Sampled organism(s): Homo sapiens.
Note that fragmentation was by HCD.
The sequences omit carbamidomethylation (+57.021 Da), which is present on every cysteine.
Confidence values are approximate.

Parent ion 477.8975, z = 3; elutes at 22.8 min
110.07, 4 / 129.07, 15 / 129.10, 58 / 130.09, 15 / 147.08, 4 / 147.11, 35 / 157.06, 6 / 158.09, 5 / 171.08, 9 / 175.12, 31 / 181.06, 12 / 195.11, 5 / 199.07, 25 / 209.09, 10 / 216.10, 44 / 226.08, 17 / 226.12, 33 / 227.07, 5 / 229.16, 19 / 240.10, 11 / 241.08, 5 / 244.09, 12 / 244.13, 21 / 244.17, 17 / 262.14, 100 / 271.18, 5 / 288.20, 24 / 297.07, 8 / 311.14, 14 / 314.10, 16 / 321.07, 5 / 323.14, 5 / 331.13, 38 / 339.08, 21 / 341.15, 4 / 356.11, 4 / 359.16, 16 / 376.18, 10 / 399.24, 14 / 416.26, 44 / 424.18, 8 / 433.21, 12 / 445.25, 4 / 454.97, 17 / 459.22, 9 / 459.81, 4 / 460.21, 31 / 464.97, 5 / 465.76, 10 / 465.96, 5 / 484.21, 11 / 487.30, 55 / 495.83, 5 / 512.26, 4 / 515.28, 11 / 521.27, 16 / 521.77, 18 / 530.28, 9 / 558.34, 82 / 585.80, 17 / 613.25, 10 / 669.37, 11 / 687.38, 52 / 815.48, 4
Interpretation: NEEEDKEAAQLR (confidence 99%)
Modified residues: none; Formula: C57H94N18O25; Cleavages seen: 10 of 11; Source protein: Elongation factor 1-delta (EEF1D, P29692); Protein positions: 164-175; Measured neutral mass: 1430.671 Da; Stretches of unproven order: N1-E2
Fragment ions:
mz,ion
158.09,y1-NH3
175.12,y1
216.10,a2
226.08,b2-H2O
227.07,b2-NH3
244.09,b2
271.18,y2-NH3
288.20,y2
356.11,b3-NH3
399.24,y3-NH3
416.26,y3
465.76,y8²⁺
487.30,y4
521.27,y9-H2O²⁺
521.77,y9-H2O²⁺ isotope
530.28,y9²⁺
558.34,y5
585.80,y10-H2O²⁺
669.37,y6-H2O
687.38,y6
815.48,y7